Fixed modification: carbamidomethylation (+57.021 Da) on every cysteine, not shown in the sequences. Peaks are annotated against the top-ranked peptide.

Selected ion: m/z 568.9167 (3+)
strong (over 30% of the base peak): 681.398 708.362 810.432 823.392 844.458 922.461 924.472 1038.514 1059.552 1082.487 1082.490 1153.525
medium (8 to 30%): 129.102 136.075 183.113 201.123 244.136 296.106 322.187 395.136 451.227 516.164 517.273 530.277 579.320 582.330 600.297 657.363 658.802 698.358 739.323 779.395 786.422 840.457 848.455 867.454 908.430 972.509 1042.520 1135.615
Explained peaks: y2 +FR at 322.187 | y3 +E at 451.227 | y4 +K at 579.320 | y5 +E at 708.362 | y6 +D at 823.392 | y7 +V at 922.461 | y8 +C at 1082.490 | y9 +A at 1153.525 | y10++ +Y at 658.802 | a2 at 201.123 | int(CYA) at 395.136 | imm. Y at 136.075
Best hit: EVCYACVDEKEFR (prob. 99%)
Molecular formula: C72H109N19O25S2
Monoisotopic mass: 1703.7283 Da
Intensity explained: 41%
Cleavages seen: 9 of 12
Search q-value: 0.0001
Source protein: Clathrin heavy chain (CHLRE_02g101400v5, A0A2K3E2B8)
Residues: 1266-1278
Measured neutral mass: 1703.728 Da

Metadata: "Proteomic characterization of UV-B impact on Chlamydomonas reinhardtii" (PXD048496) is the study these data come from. The analysed material came from Chlamydomonas reinhardtii. Conditions of this sample: material: cells, membrane-enriched pellet; treatment: control (UV-B blocked); time: 16 h; medium: High Salt Medium. Protein digestion was performed with trypsin. The experiment used Q Exactive HF as its mass spectrometer.